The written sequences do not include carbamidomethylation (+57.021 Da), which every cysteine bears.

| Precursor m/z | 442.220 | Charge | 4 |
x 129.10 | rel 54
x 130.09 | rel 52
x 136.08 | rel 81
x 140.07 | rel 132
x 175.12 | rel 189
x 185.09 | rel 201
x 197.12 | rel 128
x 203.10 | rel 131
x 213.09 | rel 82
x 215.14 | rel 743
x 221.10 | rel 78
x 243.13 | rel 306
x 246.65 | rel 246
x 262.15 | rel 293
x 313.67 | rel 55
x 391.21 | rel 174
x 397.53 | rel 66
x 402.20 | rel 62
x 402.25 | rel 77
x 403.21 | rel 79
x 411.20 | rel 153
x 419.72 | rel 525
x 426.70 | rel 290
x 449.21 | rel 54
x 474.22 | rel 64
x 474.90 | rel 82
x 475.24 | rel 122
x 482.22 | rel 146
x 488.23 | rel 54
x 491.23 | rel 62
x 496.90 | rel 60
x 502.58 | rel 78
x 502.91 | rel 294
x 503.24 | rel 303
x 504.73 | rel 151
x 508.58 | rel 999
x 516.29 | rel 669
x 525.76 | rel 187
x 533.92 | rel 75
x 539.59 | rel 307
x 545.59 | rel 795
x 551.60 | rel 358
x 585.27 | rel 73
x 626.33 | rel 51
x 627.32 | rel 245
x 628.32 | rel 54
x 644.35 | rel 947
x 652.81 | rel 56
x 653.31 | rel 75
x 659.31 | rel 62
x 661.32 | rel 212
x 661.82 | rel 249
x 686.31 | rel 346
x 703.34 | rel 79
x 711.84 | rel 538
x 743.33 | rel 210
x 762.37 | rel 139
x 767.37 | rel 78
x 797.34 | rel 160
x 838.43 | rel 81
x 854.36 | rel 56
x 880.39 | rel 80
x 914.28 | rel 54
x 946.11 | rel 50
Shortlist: {"LETTDRPDGHQNNLR": "very high"}
PTMs: none; Formula: C71H116N26O27; Monoisotopic mass: 1764.8503 Da; Bonds covered: 11 of 14; Source protein: Importin subunit beta-1 (KPNB1, Q14974); Taxon: Homo sapiens; Precursor neutral mass: 1764.851 Da; Order taken from the database: D5-R6, P7-D8, N13-L14
Marked peaks:
x 129.10 | rel 54 | ion ?
x 130.09 | rel 52 | ion ?
x 136.08 | rel 81 | ion ?
x 140.07 | rel 132 | ion ?
x 175.12 | rel 189 | ion y1
x 185.09 | rel 201 | ion internal-PD-CO
x 197.12 | rel 128 | ion ?
x 203.10 | rel 131 | ion internal-TT
x 213.09 | rel 82 | ion internal-PD
x 215.14 | rel 743 | ion a2
x 221.10 | rel 78 | ion ?
x 243.13 | rel 306 | ion b2
x 246.65 | rel 246 | ion ?
x 262.15 | rel 293 | ion ?
x 313.67 | rel 55 | ion ?
x 391.21 | rel 174 | ion y6^2
x 397.53 | rel 66 | ion ?
x 402.20 | rel 62 | ion ?
x 402.25 | rel 77 | ion y3
x 403.21 | rel 79 | ion ?
x 411.20 | rel 153 | ion y7-NH3^2
x 419.72 | rel 525 | ion y7^2
x 426.70 | rel 290 | ion ?
x 449.21 | rel 54 | ion ?
x 474.22 | rel 64 | ion ?
x 474.90 | rel 82 | ion y12^3
x 475.24 | rel 122 | ion y12^3 13C
x 482.22 | rel 146 | ion ?
x 488.23 | rel 54 | ion ?
x 491.23 | rel 62 | ion ?
x 496.90 | rel 60 | ion ?
x 502.58 | rel 78 | ion ?
x 502.91 | rel 294 | ion ?
x 503.24 | rel 303 | ion ?
x 504.73 | rel 151 | ion ?
x 508.58 | rel 999 | ion y13^3
x 516.29 | rel 669 | ion y4
x 525.76 | rel 187 | ion y9^2
x 533.92 | rel 75 | ion ?
x 539.59 | rel 307 | ion ?
x 545.59 | rel 795 | ion ?
x 551.60 | rel 358 | ion y14^3
x 585.27 | rel 73 | ion ?
x 626.33 | rel 51 | ion ?
x 627.32 | rel 245 | ion y5-NH3
x 628.32 | rel 54 | ion ?
x 644.35 | rel 947 | ion y5
x 652.81 | rel 56 | ion y11-NH3^2
x 653.31 | rel 75 | ion y11-NH3^2 13C
x 659.31 | rel 62 | ion ?
x 661.32 | rel 212 | ion y11^2
x 661.82 | rel 249 | ion y11^2 13C
x 686.31 | rel 346 | ion ?
x 703.34 | rel 79 | ion y12-NH3^2
x 711.84 | rel 538 | ion y12^2
x 743.33 | rel 210 | ion ?
x 762.37 | rel 139 | ion y13^2
x 767.37 | rel 78 | ion ?
x 797.34 | rel 160 | ion ?
x 838.43 | rel 81 | ion y7
x 854.36 | rel 56 | ion ?
x 880.39 | rel 80 | ion ?
x 914.28 | rel 54 | ion ?
x 946.11 | rel 50 | ion ?

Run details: The sample was obtained from Homo sapiens. Sample conditions: run type: fraction series; strain: Hep3B; material: cells; health: hepatocellular carcinoma; method: Q Exactive, data-dependent LC-MS/MS; fraction: fraction 19. Method used for fragmentation: HCD.